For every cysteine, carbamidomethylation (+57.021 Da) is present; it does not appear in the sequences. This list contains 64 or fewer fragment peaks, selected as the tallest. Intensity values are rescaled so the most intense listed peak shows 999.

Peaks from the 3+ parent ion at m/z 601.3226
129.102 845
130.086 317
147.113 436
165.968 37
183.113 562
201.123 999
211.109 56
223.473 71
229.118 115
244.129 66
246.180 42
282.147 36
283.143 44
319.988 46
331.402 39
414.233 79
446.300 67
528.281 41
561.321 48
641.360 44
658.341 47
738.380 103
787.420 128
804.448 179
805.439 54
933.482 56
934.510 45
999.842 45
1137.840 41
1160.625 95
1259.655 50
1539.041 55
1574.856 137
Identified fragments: {"a2": 201.123, "y1-H2O": 129.102, "y1": 147.113, "y1-NH3": 130.086, "y7": 804.448, "y14++": 787.420, "b2": 229.118, "b7-H2O": 738.380, "y10": 1160.625, "int. VADK": 414.233, "y4": 446.300, "int. DK": 244.129, "b2-H2O": 211.109, "y8": 933.482, "y5": 561.321, "y2": 246.180, "b3-H2O": 282.147}
Rank 1: EVADKVNIEDKDSLVK (high)
Modifications: none
Precursor mass error: -0.5 ppm
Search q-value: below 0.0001
From protein: Archaeal thermosome subunit (ths2, A0A060HGQ0)
Measured neutral mass: 1800.946 Da

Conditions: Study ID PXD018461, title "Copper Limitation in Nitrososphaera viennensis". This one is from Nitrososphaera viennensis EN76. Experimental condition: strain: EN76; material: cells; treatment: copper limitation (TETA chelator); time: 13 days; extract: TRIzol protein extract. Proteins were cut into peptides with trypsin. The instrument in this experiment was Q Exactive Plus. The peak lists were processed by MaxQuant, which moves fragments of known charge to their 1+ m/z.